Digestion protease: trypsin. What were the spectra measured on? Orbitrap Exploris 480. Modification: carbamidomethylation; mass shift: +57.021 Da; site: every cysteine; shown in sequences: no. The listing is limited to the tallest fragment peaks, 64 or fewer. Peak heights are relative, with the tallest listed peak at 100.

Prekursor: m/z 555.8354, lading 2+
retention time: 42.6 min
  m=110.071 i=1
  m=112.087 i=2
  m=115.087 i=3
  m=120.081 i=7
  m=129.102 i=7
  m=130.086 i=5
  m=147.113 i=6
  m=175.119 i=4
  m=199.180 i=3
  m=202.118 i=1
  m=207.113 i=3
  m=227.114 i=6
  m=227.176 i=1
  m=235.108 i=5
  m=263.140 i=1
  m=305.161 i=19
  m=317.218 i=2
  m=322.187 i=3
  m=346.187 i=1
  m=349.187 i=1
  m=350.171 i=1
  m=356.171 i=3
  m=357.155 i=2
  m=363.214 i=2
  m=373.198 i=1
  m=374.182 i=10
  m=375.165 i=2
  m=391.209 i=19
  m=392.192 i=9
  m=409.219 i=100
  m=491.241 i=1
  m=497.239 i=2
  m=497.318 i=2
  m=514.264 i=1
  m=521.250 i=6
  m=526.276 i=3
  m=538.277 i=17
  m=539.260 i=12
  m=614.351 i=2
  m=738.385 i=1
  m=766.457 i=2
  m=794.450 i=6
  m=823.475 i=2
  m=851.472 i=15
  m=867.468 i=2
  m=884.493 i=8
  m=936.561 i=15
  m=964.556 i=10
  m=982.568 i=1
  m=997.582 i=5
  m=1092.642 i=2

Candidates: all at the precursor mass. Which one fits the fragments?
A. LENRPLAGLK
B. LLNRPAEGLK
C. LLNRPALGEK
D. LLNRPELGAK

Candidate B: LLNRPAEGLK. Match counts for b and y ions: 6 for A, 10 for B, 7 for C and 7 for D.

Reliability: 99%
Peak identities:
112.087 immonium R-NH3
129.102 y1-H2O
130.086 y1-NH3
147.113 y1
199.180 a2
227.176 b2
317.218 y3
497.318 b4
614.351 y6
766.457 a7
794.450 b7
823.475 a8
851.472 b8
867.468 y8-NH3
884.493 y8
936.561 a9
964.556 b9
997.582 y9